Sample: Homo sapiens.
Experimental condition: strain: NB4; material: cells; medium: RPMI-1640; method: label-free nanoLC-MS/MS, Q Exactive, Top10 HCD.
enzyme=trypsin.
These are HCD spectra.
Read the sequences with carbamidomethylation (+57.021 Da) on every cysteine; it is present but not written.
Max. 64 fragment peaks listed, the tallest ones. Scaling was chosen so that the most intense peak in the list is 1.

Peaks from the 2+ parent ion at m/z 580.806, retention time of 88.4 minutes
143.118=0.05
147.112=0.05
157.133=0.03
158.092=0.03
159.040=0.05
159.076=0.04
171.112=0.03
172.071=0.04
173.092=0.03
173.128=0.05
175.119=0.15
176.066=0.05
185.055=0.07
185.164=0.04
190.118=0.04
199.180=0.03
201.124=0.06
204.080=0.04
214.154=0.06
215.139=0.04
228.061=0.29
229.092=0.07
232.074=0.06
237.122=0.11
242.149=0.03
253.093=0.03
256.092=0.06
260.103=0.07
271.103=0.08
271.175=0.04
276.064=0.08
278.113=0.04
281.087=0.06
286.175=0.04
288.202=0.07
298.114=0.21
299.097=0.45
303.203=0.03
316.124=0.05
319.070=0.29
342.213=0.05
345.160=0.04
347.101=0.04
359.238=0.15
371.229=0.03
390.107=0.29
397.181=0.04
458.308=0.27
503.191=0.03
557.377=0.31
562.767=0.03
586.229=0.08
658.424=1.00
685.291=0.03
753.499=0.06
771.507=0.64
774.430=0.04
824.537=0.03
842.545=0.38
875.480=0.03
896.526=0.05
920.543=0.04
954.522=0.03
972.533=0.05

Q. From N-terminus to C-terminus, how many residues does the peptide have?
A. The peptide is 10 residues long.

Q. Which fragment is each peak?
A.
mz,ion
175.119,y1 +R
288.202,y2 +L
359.238,y3 +A
458.308,y4 +V
557.377,y5 +V
658.424,y6 +T
771.507,y7 +L
842.545,y8 +A
159.040,b1 +(+43.01)-D
319.070,b2 +C
390.107,b3 +A
503.191,b4 +L
158.092,y1-NH3
271.175,y2-NH3
342.213,y3-NH3
753.499,y7-H2O
824.537,y8-H2O
586.229,b5-H2O
685.291,b6-H2O
143.118,internal VA-CO
171.112,internal VA
173.128,internal TV-CO
201.124,internal TV
204.080,internal CA-CO
215.139,internal LT
232.074,internal CA
286.175,internal ALT
345.160,internal CAL
371.229,internal TVVA

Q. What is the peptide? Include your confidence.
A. (+43.01)-DCALTVVALR, probability 0.99

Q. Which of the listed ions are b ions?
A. b1, b2, b3 and b4.